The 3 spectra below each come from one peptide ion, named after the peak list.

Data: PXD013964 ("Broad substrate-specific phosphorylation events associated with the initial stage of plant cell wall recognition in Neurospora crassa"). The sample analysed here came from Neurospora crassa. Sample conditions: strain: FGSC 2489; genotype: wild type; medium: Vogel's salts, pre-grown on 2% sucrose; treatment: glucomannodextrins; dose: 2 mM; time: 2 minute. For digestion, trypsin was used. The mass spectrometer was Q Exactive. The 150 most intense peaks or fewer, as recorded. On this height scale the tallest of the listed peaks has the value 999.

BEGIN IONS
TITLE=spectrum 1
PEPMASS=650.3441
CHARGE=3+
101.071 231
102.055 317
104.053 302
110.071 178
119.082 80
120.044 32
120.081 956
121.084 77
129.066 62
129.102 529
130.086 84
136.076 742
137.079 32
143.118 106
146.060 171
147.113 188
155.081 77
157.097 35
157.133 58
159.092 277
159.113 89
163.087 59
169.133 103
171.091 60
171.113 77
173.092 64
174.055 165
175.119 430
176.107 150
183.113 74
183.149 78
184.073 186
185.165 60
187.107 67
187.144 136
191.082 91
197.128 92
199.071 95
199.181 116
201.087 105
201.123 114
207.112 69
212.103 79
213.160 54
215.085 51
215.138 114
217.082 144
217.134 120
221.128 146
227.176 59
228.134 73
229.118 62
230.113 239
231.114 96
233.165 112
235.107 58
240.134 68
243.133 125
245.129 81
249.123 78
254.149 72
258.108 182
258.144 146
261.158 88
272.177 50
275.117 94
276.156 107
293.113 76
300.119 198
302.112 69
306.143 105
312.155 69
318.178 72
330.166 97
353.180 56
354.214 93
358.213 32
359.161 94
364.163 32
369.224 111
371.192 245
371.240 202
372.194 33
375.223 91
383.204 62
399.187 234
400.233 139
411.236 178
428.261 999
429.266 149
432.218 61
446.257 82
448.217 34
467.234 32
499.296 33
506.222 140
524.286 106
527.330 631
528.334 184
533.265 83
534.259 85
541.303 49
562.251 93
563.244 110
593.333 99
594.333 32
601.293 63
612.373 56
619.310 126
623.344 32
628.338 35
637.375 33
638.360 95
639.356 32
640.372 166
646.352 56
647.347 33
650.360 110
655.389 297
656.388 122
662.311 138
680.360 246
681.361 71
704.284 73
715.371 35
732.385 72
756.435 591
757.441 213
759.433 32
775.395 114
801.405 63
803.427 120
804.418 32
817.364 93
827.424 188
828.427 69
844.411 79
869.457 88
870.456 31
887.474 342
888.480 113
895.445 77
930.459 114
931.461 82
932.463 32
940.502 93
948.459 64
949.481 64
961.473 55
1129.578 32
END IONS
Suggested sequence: FTQELLSELMTQVGPVR via the M+1 peak
Assignment confidence: 99%
Assigned peaks:
- y4, 428.26
- immonium F, 120.08
- y5, 527.33
- y7, 756.44
- y1, 175.12
- y8, 887.47
- immonium E, 102.06
- immonium M, 104.05
- y6, 655.39
- int QEL, 371.19
- immonium Q, 101.07
- y7 iso1, 757.44
- y3, 371.24
- y5 iso1, 528.33
- y4-NH3, 411.24
- y4 iso1, 429.27
- a2, 221.13
- b4, 506.22
- b5, 619.31
- y6 iso1, 656.39
- b8-H2O, 930.46
- y8 iso1, 888.48
- int LSE, 330.17
- y6-NH3, 638.36
- y3-NH3, 354.21
- y8-H2O, 869.46
- b8-H2O iso1, 931.46
- b2, 249.12
- immonium F iso1, 121.08
- b6, 732.39
- int VGP, 254.15
- int LSE-H2O, 312.16
- b8, 948.46
- b7-H2O, 801.41
- b5-H2O, 601.29
- int QEL-H2O, 353.18
- b6-NH3, 715.37
- int QEL iso1, 372.19
- b8-H2O iso2, 932.46
- y8-H2O iso1, 870.46

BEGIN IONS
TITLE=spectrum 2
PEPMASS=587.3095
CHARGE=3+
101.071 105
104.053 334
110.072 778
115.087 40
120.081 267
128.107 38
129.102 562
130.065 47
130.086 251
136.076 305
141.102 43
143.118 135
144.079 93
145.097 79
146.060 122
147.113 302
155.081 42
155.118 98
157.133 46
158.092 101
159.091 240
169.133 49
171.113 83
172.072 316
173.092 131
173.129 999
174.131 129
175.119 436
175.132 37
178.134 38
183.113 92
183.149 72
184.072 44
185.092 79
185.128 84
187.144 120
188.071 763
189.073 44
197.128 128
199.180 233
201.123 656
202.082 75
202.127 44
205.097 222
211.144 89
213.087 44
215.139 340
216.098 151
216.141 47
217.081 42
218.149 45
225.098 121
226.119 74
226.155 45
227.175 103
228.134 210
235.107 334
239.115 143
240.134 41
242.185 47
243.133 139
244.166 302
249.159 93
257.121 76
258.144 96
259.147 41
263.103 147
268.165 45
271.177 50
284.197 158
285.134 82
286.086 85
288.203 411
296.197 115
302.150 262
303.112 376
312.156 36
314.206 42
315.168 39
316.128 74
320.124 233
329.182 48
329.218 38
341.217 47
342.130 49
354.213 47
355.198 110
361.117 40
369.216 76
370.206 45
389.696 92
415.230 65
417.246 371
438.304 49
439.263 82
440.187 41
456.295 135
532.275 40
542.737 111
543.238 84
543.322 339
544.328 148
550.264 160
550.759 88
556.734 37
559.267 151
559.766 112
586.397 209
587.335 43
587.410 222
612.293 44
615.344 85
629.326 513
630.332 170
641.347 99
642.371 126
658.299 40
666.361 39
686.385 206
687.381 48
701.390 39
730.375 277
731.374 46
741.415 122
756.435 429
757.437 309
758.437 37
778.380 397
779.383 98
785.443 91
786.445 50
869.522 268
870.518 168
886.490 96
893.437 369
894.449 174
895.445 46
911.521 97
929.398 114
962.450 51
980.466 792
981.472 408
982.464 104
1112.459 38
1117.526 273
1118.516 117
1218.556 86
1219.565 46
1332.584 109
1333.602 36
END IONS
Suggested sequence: ISIINTHSYTPDELR via the M+1 peak
Assignment confidence: 95%
Assigned peaks:
- a2, 173.13
- y8, 980.47
- immonium H, 110.07
- b2, 201.12
- y5, 629.33
- y1, 175.12
- y2, 288.20
- y8 iso1, 981.47
- y3, 417.25
- y7, 893.44
- immonium Y, 136.08
- y6, 730.38
- y9, 1117.53
- y5 iso1, 630.33
- y9-H2O++, 550.26
- y9++, 559.27
- a2 iso1, 174.13
- b3-H2O, 296.20
- y9++ iso1, 559.77
- y1-NH3, 158.09
- b2-H2O, 183.11
- y9-NH3++, 550.76
- y8-H2O, 962.45
- y2-NH3, 271.18
- int PDE, 342.13
- int INT, 329.18
- int IIN, 341.22
- y6 iso1, 731.37
- y5-NH3, 612.29
- b2 iso1, 202.13
- b3, 314.21
- int NTHS, 440.19
- y4, 532.28
- y11-NH3++, 658.30
- y5++, 315.17
- a2 iso2, 175.13

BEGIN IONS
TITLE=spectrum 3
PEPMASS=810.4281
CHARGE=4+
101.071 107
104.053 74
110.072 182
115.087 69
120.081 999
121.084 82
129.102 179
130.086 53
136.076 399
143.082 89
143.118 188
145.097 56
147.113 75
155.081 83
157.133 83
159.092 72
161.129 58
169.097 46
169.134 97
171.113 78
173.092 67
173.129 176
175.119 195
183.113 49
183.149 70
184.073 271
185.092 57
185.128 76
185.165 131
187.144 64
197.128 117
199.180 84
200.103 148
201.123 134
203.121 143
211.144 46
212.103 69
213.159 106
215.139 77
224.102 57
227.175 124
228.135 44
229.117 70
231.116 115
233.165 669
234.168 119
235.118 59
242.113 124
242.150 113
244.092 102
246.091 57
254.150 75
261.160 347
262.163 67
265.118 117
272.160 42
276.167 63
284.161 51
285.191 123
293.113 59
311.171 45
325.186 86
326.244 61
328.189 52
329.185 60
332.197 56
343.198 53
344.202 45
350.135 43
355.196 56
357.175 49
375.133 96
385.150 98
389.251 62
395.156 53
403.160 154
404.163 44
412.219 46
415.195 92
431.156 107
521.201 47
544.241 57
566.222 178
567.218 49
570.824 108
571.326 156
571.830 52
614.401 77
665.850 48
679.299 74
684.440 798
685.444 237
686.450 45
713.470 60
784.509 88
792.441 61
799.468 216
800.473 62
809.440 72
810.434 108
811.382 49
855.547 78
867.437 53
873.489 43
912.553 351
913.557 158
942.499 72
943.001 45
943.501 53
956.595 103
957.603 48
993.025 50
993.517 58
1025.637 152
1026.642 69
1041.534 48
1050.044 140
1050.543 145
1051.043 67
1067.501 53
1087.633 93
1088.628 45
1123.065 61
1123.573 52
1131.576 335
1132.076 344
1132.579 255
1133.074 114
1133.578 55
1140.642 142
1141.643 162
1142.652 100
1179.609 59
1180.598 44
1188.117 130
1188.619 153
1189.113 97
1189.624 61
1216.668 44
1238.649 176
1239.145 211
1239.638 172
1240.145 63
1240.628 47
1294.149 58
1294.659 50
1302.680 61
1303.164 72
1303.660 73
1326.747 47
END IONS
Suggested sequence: FLATSLQTIYNTYRPNHEMTAAVINLVR via the M+2 peak
Assignment confidence: 95%
Assigned peaks:
- immonium F, 120.08
- a2, 233.17
- immonium Y, 136.08
- b2, 261.16
- y19++ iso1, 1132.08
- y19++, 1131.58
- y19++ iso2, 1132.58
- y21++ iso1, 1239.15
- y1, 175.12
- immonium H, 110.07
- y21++, 1238.65
- y21++ iso2, 1239.64
- y20++ iso1, 1188.62
- y18++ iso1, 1050.54
- y18++, 1050.04
- y20++, 1188.12
- a2 iso1, 234.17
- y19++ iso3, 1133.07
- int AAV, 242.15
- immonium Q, 101.07
- y9, 956.60
- y20++ iso2, 1189.11
- y10, 1087.63
- y7, 784.51
- int LQT-H2O, 325.19
- immonium F iso1, 121.08
- y8, 855.55
- y5, 614.40
- immonium M, 104.05
- b23-H2O++ iso1, 1303.66
- b23-H2O++, 1303.16
- b16++, 942.50
- b2 iso1, 262.16
- y18++ iso2, 1051.04
- y21++ iso3, 1240.15
- y19-NH3++, 1123.07
- y20++ iso3, 1189.62
- y22++, 1302.68
- int SLQ, 329.19
- y6, 713.47
- y20-NH3++, 1179.61
- y22-NH3++, 1294.15
- b3, 332.20
- b16++ iso2, 943.50
- int LQT, 343.20
- y19-NH3++ iso1, 1123.57
- y17++, 993.03
- y22-NH3++ iso1, 1294.66
- y18-NH3++, 1041.53
- y9 iso1, 957.60
- int SLQ-H2O, 311.17
- b16++ iso1, 943.00
- y10 iso1, 1088.63
- y11, 1216.67